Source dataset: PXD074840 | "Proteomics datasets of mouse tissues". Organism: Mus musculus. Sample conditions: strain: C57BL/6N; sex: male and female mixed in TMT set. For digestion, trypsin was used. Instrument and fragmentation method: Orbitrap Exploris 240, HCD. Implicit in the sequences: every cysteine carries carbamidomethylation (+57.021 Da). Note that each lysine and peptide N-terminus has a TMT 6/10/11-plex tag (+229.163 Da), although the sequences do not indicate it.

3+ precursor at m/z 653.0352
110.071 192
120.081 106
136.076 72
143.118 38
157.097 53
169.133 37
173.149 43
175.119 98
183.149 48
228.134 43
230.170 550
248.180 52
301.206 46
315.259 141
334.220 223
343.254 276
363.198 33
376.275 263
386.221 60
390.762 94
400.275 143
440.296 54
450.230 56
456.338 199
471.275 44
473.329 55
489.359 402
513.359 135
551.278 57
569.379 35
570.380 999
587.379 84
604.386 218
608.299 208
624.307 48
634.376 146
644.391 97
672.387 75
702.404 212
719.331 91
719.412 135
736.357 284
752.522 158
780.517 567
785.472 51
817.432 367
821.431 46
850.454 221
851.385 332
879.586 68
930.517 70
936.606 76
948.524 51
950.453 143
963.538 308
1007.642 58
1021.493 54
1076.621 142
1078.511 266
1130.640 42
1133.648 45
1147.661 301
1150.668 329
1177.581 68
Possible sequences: {"AVLGPLVGAVDQGTSSTR": "very strong, 99%"}
Modified residues: only the fixed ones | Explained intensity: 45% | Observed mass: 1956.084 Da
Marked peaks: 175.119 [y1]; 363.198 [y3]; 450.230 [y4]; 551.278 [y5]; 608.299 [y6]; 736.357 [y7]; 851.385 [y8]; 950.453 [y9]; 1021.493 [y10]; 1078.511 [y11]; 1177.581 [y12]; 301.206 [b1]; 400.275 [b2]; 513.359 [b3]; 570.380 [b4]; 780.517 [b6]; 879.586 [b7]; 936.606 [b8]; 1007.642 [b9]; 719.331 [y7-17]; 752.522 [a6]; 228.134 [internal VGA]; 230.170 [cleaved tag]
Probably co-isolated: LLMDDLK/2 at m/z 653.40, with 376.275 [y1]; 456.338 [b2]; 489.359 [y2]; 587.379 [b3]; 604.386 [y3]; 702.404 [b4]; 719.412 [y4]; 817.432 [b5]; 850.454 [y5]; 930.517 [b6]; 963.538 [y6]